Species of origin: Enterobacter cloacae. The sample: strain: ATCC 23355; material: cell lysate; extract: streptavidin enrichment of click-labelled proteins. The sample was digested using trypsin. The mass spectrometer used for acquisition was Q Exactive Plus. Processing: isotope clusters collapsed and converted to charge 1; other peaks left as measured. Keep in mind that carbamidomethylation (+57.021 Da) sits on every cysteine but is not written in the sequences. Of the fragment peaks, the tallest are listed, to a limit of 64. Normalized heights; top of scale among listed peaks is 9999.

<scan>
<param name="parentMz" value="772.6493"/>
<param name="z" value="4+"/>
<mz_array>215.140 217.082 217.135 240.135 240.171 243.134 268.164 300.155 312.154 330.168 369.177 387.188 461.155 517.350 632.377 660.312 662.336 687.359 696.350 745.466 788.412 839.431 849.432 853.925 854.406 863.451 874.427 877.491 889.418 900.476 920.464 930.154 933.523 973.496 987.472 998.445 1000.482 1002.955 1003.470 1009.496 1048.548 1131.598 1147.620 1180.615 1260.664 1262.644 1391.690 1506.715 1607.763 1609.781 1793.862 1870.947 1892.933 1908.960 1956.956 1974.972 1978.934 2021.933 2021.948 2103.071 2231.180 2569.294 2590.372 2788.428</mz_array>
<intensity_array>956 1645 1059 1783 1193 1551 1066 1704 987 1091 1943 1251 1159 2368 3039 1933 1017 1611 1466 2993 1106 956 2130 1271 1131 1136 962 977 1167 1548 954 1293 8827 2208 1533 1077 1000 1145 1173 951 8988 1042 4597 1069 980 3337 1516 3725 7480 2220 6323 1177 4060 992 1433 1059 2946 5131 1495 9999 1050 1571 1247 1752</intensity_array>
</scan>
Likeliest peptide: GLESIEVEKPIVSVTDEDVDGMLDTLRK (99%)
Modifications: none
Formula: C132H223N33O49S
Theoretical neutral mass: 3086.5693 Da
Intensity explained: 64%
Order taken from the database: G1-E3, E6-V7, P10-I11, G21-M22, T25-K28
Marked peaks: {"y4": 517.35, "y5": 632.38, "y6": 745.47, "y8": 933.52, "y9": 1048.55, "y10": 1147.62, "y11": 1262.64, "y12": 1391.69, "y12^2": 696.35, "y13": 1506.72, "y14": 1607.76, "y15^2": 853.93, "y16": 1793.86, "y17": 1892.93, "y19": 2103.07, "y20": 2231.18, "y21^2": 1180.62, "y23^3": 863.45, "y25": 2788.43, "y25^3": 930.15, "b3": 300.16, "b4": 387.19, "b4-18": 369.18, "b8-18": 839.43, "int. TL": 215.14, "int. ES": 217.08, "int. LE": 243.13, "int. LES-18": 312.15, "int. LES": 330.17, "int. TDED": 461.16}